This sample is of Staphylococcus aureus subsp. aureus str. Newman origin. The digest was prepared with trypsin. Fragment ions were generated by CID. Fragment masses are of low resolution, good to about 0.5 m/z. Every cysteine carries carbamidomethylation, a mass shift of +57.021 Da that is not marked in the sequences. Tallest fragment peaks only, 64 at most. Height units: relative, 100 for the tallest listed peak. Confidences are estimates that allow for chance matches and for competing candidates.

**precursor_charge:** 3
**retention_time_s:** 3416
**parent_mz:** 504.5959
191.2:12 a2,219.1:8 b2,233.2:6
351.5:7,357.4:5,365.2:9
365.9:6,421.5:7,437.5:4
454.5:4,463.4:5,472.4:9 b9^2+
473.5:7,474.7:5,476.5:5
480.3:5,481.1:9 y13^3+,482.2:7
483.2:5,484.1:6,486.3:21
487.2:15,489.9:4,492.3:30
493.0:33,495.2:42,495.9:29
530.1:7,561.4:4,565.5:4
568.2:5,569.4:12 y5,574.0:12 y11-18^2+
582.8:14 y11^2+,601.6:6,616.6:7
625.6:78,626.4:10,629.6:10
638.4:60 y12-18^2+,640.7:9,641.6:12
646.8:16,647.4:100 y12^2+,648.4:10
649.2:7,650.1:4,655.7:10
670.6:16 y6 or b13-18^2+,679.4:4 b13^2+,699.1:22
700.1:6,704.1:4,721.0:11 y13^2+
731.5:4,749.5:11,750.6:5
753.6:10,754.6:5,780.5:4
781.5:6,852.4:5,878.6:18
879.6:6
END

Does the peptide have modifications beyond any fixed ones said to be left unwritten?
Yes. To report: a heavy SILAC label on K14.

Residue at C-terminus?
Lysine (K)

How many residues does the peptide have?
14 residues long.

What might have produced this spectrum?
AFEAHASQTGPFLK[Label:13C(6)15N(2)]
How sure: confident, 99%
Also possible: none